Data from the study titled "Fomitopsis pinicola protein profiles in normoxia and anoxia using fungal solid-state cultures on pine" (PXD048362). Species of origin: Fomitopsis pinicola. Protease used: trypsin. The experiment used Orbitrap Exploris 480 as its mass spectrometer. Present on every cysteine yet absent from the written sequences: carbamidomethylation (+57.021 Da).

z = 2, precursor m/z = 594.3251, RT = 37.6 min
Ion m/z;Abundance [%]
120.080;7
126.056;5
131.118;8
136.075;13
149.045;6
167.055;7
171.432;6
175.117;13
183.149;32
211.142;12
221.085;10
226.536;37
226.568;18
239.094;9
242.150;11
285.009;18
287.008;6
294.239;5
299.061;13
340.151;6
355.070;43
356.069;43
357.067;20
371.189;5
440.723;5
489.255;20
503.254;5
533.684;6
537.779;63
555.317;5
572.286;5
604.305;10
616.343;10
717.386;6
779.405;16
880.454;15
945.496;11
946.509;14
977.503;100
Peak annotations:
175.117: y_1+ +R
503.254: y_4+ +EQA
616.343: y_5+ +I
779.405: y_6+ +Y
880.454: y_7+ +T
440.723: y_7++
977.503: y_8+ +P
489.255: y_8++
537.779: y_9++ +P
211.142: b_2+ +LP
183.149: a_2+
371.189: internal IEQ
136.075: immonium Y
Likeliest peptide: LPPTYIEQAR
Match probability: 99%
Calculated monoisotopic mass: 1186.6346 Da
Error: +0.9 ppm
Explained intensity: 48%
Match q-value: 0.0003
Order not fixed by the main ion series: E7-A9